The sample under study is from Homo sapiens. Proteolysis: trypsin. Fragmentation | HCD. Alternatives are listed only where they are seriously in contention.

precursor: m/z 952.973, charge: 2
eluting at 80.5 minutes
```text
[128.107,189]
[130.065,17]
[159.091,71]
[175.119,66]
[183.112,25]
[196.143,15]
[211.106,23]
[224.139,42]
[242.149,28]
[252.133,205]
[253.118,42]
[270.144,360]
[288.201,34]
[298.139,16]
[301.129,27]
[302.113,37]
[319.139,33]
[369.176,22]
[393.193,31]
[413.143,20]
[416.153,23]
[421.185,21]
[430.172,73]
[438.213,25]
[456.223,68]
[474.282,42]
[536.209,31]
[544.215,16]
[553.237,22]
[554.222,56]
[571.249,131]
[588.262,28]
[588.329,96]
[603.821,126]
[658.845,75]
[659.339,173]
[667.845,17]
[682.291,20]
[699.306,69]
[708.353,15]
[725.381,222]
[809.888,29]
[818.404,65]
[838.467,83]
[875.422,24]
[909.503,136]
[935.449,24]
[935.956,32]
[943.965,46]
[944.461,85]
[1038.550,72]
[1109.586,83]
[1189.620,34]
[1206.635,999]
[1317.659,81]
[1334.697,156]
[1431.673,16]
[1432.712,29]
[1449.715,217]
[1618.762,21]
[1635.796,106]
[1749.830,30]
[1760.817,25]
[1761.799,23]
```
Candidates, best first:
* [+42.0106]-INWDQPAEAIHNWIR	99%
Elemental formula: C87H125N25O24; Calculated monoisotopic mass: 1903.9329 Da; Bond coverage: 14 of 14; From protein: Cytosolic 10-formyltetrahydrofolate dehydrogenase (ALDH1L1, O75891); Organism: Homo sapiens
Fragment matches: 175.119: y1 +R; 288.201: y2 +I; 474.282: y3 +W; 588.329: y4 +N; 725.381: y5 +H; 838.467: y6 +I; 909.503: y7 +A; 1038.550: y8 +E; 1109.586: y9 +A; 1206.635: y10 +P; 603.821: y10++; 1334.697: y11 +Q; 667.845: y11++; 1449.715: y12 +D; 1635.796: y13 +W; 818.404: y13++; 1749.830: y14 +N; 875.422: y14++; 270.144: b2 +[+42.0106]-IN; 456.223: b3 +W; 571.249: b4 +D; 699.306: b5 +Q; 1431.673: b12; 708.353: y5-NH3; 1189.620: y10-NH3; 1317.659: y11-NH3; 658.845: y11-H2O++; 659.339: y11-NH3++; 1432.712: y12-NH3; 1618.762: y13-NH3; 809.888: y13-NH3++; 252.133: b2-H2O; 253.118: b2-NH3; 438.213: b3-H2O; 553.237: b4-H2O; 554.222: b4-NH3; 682.291: b5-NH3; 128.107: a1; 242.149: a2; 943.965: parent-H2O++; 944.461: parent-NH3++; 298.139: internal PAE; 301.129: internal NW; 302.113: internal WD; 369.176: internal PAEA; 416.153: internal NWD; 430.172: internal WDQ; 544.215: internal NWDQ; 159.091: imm W